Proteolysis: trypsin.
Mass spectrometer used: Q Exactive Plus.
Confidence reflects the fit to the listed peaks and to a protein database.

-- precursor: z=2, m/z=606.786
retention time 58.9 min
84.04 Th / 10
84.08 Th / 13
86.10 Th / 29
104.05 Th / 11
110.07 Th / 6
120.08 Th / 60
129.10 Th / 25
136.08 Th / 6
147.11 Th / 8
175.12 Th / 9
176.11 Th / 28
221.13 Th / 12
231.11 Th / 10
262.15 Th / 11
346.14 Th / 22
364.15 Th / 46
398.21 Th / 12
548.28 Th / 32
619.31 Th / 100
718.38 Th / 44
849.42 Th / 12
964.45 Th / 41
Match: FTDMVATASNR [99%]
PTMs: none
Formula: C50H81N15O18S
Calculated mass: 1211.5605 Da
Observed mass: 1211.557 Da
Identified fragments:
619.31 y6
120.08 immonium F
364.15 b3
718.38 y7
964.45 y9
548.28 y5
346.14 b3-H2O
221.13 a2
849.42 y8
104.05 immonium M
231.11 b2-H2O
175.12 y1